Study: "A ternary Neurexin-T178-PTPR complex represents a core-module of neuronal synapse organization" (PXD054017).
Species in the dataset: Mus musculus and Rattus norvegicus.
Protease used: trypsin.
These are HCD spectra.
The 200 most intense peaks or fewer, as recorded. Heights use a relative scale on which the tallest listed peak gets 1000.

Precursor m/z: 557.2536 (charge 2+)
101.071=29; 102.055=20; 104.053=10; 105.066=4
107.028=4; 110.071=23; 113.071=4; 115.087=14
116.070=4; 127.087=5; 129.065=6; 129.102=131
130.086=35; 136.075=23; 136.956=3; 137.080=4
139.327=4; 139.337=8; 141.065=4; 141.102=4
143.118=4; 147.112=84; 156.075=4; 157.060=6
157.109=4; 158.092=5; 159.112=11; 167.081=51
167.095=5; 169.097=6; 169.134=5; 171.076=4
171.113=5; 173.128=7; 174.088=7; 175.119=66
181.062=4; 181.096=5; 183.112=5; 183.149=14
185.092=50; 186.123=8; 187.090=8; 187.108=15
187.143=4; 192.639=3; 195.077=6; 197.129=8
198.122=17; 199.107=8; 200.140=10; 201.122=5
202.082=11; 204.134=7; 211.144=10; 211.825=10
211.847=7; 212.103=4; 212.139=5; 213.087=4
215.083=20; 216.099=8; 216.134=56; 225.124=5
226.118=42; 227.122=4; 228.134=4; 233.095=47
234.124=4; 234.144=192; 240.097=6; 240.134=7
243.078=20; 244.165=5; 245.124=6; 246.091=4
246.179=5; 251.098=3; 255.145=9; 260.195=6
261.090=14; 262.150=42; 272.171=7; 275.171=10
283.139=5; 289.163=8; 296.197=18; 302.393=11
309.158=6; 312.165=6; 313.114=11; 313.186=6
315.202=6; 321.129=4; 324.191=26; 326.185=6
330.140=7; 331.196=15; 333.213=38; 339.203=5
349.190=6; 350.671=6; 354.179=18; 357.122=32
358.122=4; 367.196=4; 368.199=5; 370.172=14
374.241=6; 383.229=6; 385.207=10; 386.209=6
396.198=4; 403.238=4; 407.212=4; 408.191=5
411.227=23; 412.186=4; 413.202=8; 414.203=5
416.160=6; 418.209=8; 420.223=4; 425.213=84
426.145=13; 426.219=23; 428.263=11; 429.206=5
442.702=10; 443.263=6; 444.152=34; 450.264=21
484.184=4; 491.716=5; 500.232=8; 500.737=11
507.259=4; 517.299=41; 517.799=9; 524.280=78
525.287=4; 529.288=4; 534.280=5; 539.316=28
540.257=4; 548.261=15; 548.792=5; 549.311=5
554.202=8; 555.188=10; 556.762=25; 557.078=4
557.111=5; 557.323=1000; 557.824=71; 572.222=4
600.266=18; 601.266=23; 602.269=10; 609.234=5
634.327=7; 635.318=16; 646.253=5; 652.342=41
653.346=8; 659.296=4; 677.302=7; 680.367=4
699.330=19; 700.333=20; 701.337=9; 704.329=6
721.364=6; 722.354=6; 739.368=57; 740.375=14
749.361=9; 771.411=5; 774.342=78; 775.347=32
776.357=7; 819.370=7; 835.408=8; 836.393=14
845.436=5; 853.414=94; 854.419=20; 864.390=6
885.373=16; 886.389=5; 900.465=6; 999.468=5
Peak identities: 175.119 [y1 +R], 262.150 [y2 +S], 425.213 [y3 +Y], 524.280 [y4 +V], 652.342 [y5 +Q], 739.368 [y6 +S], 853.414 [y7 +N], 261.090 [b2 +EM], 157.109 [y1-H2O], 158.092 [y1-NH3], 245.124 [y2-NH3], 408.191 [y3-NH3], 507.259 [y4-NH3], 634.327 [y5-H2O], 635.318 [y5-NH3], 721.364 [y6-H2O], 835.408 [y7-H2O], 836.393 [y7-NH3], 418.209 [y7-H2O++], 243.078 [b2-H2O], 357.122 [b3-H2O], 444.152 [b4-H2O], 102.055 [a1], 233.095 [a2], 330.140 [internal-NSQ], 429.206 [internal-NSQV], 101.071 [Q immonium], 104.053 [M immonium], 136.075 [Y immonium], 137.080 [Y immonium isotope], 358.122 [b3-H2O isotope], 426.219 [y3 isotope], 525.287 [y4 isotope], 653.346 [y5 isotope], 740.375 [y6 isotope], 854.419 [y7 isotope]
First choice: EMNSQVYSR
P(correct): 99%
Other candidates: none close
Molecular formula: C45H72N14O17S; Calculated monoisotopic mass: 1112.4921 Da; Explained intensity: 22%; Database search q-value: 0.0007; From protein: Probable phospholipid-transporting ATPase IIA (Atp9a, O70228); Observed mass: 1112.493 Da; Stretches of unproven order: E1-M2